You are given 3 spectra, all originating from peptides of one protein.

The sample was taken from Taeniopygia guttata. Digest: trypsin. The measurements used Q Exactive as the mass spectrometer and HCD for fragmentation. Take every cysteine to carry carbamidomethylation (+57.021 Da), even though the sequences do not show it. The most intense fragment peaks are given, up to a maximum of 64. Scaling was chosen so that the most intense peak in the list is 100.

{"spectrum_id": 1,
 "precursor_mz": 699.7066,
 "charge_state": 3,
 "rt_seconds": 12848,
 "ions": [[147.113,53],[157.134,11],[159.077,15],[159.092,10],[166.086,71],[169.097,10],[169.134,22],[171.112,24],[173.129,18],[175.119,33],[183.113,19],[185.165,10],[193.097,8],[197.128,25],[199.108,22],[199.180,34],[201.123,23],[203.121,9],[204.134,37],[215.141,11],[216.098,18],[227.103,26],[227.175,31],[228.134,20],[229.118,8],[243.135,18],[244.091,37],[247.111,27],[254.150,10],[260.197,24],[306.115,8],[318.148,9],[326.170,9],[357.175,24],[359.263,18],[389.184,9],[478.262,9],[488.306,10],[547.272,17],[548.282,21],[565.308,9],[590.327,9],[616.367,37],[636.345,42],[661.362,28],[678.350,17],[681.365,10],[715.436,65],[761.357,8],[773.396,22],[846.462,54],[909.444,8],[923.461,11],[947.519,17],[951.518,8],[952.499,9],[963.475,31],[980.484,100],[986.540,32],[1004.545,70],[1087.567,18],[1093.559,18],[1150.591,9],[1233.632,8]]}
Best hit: APLHEIFDGIGTMVQEVLK (very high)
Peaks accounted for: 147.113 y1; 260.197 y2; 359.263 y3; 488.306 y4; 616.367 y5; 715.436 y6; 846.462 y7; 947.519 y8; 1004.545 y9; 169.097 b2; 548.282 b5; 661.362 b6; 923.461 b8; 980.484 b9; 1093.559 b10; 1150.591 b11; 986.540 y9-H2O; 636.345 y12-H2O 2+; 1233.632 b12-H2O; 159.077 int GT; 171.112 int GI; 201.123 int EV-CO; 215.141 int EI-CO; 228.134 int VQ; 229.118 int EV; 243.135 int EI; 357.175 int VQE; 389.184 int GTMV; 590.327 int PLHEI

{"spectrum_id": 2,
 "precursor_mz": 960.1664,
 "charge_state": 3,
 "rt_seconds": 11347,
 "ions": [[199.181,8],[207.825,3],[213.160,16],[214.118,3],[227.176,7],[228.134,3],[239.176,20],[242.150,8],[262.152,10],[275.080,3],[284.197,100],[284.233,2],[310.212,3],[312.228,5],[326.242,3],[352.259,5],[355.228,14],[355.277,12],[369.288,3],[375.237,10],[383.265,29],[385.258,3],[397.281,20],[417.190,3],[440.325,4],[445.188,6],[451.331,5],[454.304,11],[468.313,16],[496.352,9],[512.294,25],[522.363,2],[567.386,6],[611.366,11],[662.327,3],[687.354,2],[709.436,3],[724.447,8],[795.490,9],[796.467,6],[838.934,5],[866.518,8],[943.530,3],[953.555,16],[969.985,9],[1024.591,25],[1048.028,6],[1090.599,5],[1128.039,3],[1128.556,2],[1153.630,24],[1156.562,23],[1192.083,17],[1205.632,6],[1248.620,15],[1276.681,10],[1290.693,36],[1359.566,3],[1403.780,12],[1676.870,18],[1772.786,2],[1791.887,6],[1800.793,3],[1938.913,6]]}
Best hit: VALVLAGCGVFDGSEIHEASAALVHLSR (very high)
Peaks accounted for: 262.152 y2; 375.237 y3; 512.294 y4; 611.366 y5; 724.447 y6; 795.490 y7; 866.518 y8; 953.555 y9; 1024.591 y10; 1153.630 y11; 1290.693 y12; 1403.780 y13; 1676.870 y16; 838.934 y16 2+; 1791.887 y17; 969.985 y18 2+; 1048.028 y20 2+; 1128.039 y21 2+; 1156.562 y22 2+; 1192.083 y23 2+; 1248.620 y24 2+; 284.197 b3; 383.265 b4; 496.352 b5; 567.386 b6; 213.160 int LV; 242.150 int LAG; 275.080 int GCG; 326.242 int LVL; 397.281 int ALVL

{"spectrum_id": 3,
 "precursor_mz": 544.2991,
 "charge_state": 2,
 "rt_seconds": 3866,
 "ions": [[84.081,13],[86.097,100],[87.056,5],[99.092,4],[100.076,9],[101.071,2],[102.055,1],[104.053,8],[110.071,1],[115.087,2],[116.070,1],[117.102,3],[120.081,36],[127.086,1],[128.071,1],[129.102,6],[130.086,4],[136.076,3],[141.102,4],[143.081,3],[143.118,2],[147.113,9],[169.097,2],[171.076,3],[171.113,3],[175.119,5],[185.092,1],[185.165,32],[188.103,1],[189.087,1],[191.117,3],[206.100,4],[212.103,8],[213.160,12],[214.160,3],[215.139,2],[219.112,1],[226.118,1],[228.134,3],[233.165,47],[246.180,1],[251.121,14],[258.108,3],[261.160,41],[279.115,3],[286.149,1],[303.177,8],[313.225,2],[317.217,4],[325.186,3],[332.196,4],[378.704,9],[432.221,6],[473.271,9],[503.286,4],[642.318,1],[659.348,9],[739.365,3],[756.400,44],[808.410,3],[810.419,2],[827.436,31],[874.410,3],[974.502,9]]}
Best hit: IFAPNIEQR (very high)
Peaks accounted for: 175.119 y1; 303.177 y2; 432.221 y3; 659.348 y5; 756.400 y6; 378.704 y6 2+; 827.436 y7; 974.502 y8; 261.160 b2; 332.196 b3; 286.149 y2-NH3; 642.318 y5-NH3; 233.165 a2; 141.102 int AP-CO; 169.097 int AP; 191.117 int FA-CO; 212.103 int PN; 219.112 int FA; 228.134 int NI; 258.108 int EQ; 325.186 int PNI; 86.097 imm. L/I; 87.056 imm. N; 101.071 imm. Q; 102.055 imm. E; 120.081 imm. F

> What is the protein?
Glutamine amidotransferase-like class 1 domain-containing protein 3A, mitochondrial (LOC100222462, H0ZQN2).

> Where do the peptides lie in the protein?
VALVLAGCGVFDGSEIHEASAALVHLSR (5-32), IFAPNIEQR (39-47), APLHEIFDGIGTMVQEVLK (205-223).

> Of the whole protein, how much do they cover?
They cover 56 of 225 residues (25%).